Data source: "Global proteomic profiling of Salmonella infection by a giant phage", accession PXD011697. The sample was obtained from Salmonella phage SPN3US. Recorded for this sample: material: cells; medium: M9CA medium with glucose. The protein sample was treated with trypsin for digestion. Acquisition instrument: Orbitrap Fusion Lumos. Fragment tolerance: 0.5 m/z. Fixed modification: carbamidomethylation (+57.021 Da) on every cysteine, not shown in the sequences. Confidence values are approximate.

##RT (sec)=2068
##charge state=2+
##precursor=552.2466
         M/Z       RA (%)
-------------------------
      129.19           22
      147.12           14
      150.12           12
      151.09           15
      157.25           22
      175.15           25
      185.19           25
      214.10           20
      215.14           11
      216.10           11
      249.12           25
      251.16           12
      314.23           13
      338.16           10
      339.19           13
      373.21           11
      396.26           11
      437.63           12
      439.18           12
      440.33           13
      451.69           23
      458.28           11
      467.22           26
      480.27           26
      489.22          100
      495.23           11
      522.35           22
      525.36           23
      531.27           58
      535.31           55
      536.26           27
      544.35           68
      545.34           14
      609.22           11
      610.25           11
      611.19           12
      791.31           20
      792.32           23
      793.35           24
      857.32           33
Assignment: TM(ox)FVSEM(ox)AR
Estimated confidence: 90%
Modified residues: oxidation on M2 and oxidation on M7; Theoretical neutral mass: 1102.4787 Da; Precursor error: -0.1 ppm; Explained intensity: 12%; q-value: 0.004; From protein: N-acetyltransferase domain-containing protein (SPN3US_0191, G5DET4); Protein positions: 83-91
Fragment assignments: 249.12 -> b2 | 175.15 -> y1 | 522.35 -> y4 | 495.23 -> b4 | 396.26 -> b3 | 609.22 -> y5